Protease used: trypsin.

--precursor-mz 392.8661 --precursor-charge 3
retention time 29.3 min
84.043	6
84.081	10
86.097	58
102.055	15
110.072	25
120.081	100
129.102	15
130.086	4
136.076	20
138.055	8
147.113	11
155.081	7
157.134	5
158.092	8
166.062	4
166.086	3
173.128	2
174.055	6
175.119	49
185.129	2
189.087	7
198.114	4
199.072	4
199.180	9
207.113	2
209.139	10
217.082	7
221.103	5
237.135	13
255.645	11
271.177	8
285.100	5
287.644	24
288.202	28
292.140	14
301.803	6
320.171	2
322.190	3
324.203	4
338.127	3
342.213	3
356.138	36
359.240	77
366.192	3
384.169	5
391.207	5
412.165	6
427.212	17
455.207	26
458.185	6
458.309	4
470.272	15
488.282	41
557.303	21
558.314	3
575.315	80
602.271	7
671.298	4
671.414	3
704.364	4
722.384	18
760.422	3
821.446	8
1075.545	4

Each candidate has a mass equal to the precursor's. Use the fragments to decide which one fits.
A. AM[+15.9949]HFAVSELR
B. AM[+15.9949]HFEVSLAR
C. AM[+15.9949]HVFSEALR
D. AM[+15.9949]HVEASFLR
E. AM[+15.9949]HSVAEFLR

C, peptide AM[+15.9949]HVFSEALR. b and y ions that find a matching peak: 4 for A, 4 for B, 10 for C, 6 for D and 4 for E.

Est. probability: 0.99
Peaks accounted for: {"120.081": "imm F", "575.315": "y5", "359.240": "y3", "86.097": "imm L/I", "175.119": "y1", "488.282": "y4", "356.138": "b3", "288.202": "y2", "455.207": "b4", "110.072": "imm H", "557.303": "y5-H2O", "722.384": "y6", "427.212": "a4", "102.055": "imm E", "470.272": "y4-H2O", "292.140": "b3-CH4SO", "237.135": "int HV", "209.139": "int HV-CO", "158.092": "y1-NH3", "271.177": "y2-NH3", "821.446": "y7", "155.081": "b2-CH4SO", "217.082": "int SE", "189.087": "int SE-CO", "602.271": "b5", "391.207": "b4-CH4SO", "384.169": "int M[+15.9949]HV", "157.134": "int AL-CO", "285.100": "int M[+15.9949]H", "671.298": "b6-H2O", "199.072": "int SE-H2O", "338.127": "b3-H2O", "342.213": "y3-NH3", "185.129": "int AL"}